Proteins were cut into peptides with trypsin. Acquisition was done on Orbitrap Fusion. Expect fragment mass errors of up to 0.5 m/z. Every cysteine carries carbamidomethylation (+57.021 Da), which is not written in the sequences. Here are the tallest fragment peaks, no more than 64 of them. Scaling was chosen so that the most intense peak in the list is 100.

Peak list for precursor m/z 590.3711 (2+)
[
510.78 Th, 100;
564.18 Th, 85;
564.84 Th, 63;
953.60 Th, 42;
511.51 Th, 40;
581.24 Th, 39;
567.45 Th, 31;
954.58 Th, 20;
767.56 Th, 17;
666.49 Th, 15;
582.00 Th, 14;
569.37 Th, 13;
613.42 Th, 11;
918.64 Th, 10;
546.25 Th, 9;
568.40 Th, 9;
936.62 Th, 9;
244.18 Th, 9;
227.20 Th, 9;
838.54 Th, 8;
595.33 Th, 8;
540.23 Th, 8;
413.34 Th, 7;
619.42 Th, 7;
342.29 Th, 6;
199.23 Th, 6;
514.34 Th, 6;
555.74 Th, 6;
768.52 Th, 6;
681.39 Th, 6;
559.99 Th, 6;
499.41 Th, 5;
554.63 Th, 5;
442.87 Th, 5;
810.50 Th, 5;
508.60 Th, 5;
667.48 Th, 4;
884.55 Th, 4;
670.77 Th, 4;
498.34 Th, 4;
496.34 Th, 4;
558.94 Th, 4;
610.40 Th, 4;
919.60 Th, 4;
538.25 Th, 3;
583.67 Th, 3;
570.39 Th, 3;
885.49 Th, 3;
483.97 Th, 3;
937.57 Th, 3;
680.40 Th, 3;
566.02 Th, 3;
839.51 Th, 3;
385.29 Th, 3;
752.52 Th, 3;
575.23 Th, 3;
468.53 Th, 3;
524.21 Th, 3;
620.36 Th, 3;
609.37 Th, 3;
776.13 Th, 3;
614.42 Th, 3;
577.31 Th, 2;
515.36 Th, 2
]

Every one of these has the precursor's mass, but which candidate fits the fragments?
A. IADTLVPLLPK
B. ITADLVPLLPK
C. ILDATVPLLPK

Option: C; peptide: ILDATVPLLPK.

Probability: 99%
Labelled peaks: [(244.18, "y2"), (567.45, "y5"), (666.49, "y6"), (767.56, "y7"), (838.54, "y8"), (953.60, "y9"), (227.20, "b2"), (342.29, "b3"), (413.34, "b4"), (514.34, "b5"), (613.42, "b6"), (936.62, "b9"), (496.34, "b5-H2O"), (595.33, "b6-H2O"), (918.64, "b9-H2O"), (199.23, "a2"), (385.29, "a4"), (581.24, "precursor-H2O++"), (515.36, "b5 isotope"), (568.40, "y5 isotope"), (614.42, "b6 isotope"), (667.48, "y6 isotope"), (768.52, "y7 isotope"), (839.51, "y8 isotope"), (919.60, "b9-H2O isotope"), (937.57, "b9 isotope"), (954.58, "y9 isotope")]